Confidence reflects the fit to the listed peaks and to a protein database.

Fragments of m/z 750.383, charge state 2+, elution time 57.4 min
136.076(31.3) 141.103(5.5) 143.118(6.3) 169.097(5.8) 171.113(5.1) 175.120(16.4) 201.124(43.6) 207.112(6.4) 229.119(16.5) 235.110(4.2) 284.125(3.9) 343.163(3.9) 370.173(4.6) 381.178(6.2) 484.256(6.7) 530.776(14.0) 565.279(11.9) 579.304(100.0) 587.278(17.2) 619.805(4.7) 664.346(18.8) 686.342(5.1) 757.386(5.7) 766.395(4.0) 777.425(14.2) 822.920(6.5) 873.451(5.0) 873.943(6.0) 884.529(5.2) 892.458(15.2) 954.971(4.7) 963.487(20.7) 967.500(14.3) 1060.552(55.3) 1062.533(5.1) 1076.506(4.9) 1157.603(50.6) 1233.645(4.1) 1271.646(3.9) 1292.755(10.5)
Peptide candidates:
1. DINPPADIVTSMAR (confidence 0.99)
Mods: none | Chemical formula: C63H106N18O22S | Calculated mass: 1498.7450 Da | Explained intensity: 71% | Cleavages seen: 9 of 13 | Species: Brucella abortus | Measured neutral mass: 1498.751 Da | Stretches of unproven order: D1-I2, T10-A13
Annotated peaks:
141.103  int(PA-CO)
169.097  int(PA)
175.120  y1
201.124  a2
229.119  b2
284.125  int(PAD)
343.163  b3
381.178  int(PPAD)
530.776  y10++
565.279  y5
579.304  y11++
664.346  y6
777.425  y7
892.458  y8
963.487  y9
1060.552  y10
1157.603  y11
1271.646  y12

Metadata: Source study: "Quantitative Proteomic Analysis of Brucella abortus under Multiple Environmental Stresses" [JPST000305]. The sample comes from Brucella abortus. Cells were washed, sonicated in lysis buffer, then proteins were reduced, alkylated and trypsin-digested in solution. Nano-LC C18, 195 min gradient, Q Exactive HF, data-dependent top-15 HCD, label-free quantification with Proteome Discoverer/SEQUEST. The sample: strain: 104-M; material: cells. Enzyme used for proteolysis: trypsin.